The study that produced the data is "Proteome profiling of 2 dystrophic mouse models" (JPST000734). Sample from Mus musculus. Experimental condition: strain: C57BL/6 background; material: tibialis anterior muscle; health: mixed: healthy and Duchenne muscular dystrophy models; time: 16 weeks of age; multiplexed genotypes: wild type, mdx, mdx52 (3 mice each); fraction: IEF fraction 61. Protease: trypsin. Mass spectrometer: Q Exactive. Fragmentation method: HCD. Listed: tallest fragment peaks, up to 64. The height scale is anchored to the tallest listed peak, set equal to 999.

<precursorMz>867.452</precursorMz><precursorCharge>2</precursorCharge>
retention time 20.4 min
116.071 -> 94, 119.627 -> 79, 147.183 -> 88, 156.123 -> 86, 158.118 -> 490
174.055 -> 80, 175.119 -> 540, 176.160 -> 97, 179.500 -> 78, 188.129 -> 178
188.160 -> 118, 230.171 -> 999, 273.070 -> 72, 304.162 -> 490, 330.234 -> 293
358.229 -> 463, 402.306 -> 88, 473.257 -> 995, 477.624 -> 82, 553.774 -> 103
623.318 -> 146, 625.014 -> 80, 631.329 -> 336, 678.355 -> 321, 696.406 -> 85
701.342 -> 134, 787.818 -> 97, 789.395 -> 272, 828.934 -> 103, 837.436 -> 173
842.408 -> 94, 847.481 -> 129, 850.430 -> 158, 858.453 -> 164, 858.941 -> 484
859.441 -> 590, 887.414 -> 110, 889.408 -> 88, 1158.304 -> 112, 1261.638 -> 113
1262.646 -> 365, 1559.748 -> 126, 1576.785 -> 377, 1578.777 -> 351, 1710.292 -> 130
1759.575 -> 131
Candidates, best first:
* (tmt)-QDNNWGK(tmt)EER [99%]
Elemental formula: C68[13C]8H118N20[15N]2O24 | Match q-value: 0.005 | Source protein: Galectin-3 (Lgals3, P16110) | Residues: 191-200
Identified fragments: {"175.12": "y(1)", "304.16": "y(2)", "847.48": "y(5)", "1261.64": "y(8)", "631.33": "y(8)++", "358.23": "b(1)", "473.26": "b(2)", "701.34": "b(4)", "887.41": "b(5)", "330.23": "a(1)", "858.45": "p-H2O++", "858.94": "p-NH3++", "230.17": "tag ion", "859.44": "p-NH3++ 13C"}